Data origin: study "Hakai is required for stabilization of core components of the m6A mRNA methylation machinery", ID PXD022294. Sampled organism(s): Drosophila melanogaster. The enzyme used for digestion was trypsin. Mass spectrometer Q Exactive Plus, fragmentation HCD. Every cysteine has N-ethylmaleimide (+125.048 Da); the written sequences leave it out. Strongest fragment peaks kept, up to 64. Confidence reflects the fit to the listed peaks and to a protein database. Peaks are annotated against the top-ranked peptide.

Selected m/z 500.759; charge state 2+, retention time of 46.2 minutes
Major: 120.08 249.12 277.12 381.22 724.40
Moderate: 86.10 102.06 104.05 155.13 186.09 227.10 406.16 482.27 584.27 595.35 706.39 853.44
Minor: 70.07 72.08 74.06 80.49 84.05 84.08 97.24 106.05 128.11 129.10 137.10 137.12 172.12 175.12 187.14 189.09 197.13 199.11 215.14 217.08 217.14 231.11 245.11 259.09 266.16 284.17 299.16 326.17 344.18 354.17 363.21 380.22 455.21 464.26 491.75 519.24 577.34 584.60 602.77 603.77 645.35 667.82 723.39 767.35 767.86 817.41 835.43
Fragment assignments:
70.07,immonium P
74.06,immonium T
84.05,immonium E-H2O
86.10,immonium L/I
102.06,immonium E
120.08,immonium F
137.12,y1-H2O
155.13,y1
187.14,internal LT-CO
197.13,internal LT-H2O
199.11,internal TP
215.14,internal LT
227.10,internal PE
249.12,a2
259.09,internal EE
266.16,y2-H2O
277.12,b2
284.17,y2
326.17,internal ELT-H2O
344.18,internal ELT
363.21,y3-H2O
381.22,y3
406.16,b3
464.26,y4-H2O
482.27,y4
491.75,precursor-H2O^2
519.24,b4
577.34,y5-H2O
595.35,y5
706.39,y6-H2O
724.40,y6
835.43,y7-H2O
853.44,y7
Top hit: FEELTPEK(+8.01)
Reliability: almost certain
PTMs: a heavy SILAC label on K8
Calculated monoisotopic mass: 999.5004 Da
Share of listed intensity explained: 85%
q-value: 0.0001
Neutral mass: 999.503 Da
Order not shown by the fragments: none